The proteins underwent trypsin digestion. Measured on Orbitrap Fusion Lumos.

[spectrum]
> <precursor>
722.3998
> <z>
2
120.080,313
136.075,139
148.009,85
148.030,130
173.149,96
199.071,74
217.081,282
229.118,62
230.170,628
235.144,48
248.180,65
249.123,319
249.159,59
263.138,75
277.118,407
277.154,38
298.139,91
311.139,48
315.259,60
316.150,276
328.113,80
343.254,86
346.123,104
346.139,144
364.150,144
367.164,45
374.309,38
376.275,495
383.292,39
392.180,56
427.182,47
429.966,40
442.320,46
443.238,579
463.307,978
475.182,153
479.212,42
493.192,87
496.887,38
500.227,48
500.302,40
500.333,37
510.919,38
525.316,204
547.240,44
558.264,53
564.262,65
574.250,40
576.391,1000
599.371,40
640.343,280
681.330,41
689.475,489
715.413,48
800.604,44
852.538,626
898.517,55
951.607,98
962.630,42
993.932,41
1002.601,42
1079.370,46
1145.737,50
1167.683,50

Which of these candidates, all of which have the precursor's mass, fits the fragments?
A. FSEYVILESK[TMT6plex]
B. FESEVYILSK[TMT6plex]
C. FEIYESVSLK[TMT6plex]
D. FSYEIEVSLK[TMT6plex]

Option: B; peptide: FESEVYILSK[TMT6plex].

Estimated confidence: confident, 99%
Ions assigned: imm(F) (120.080); imm(Y) (136.075); internal-ES-H2O (199.071); internal-ES (217.081); internal-EV (229.118); tag ion (230.170); internal-VY-CO (235.144); a2 (249.123); internal-YI-CO (249.159); internal-VY (263.138); b2 (277.118); internal-YI (277.154); internal-SEV-H2O (298.139); internal-SEV (316.150); internal-ESE-H2O (328.113); internal-ESE (346.123); b3-H2O (346.139); b3 (364.150); y1 (376.275); internal-EVY (392.180); y2 (463.307); b4-H2O (475.182); internal-SEVY (479.212); b4 (493.192); b5-H2O (574.250); y3 (576.391); y4 (689.475); y5 (852.538); y6 (951.607); y8 (1167.683)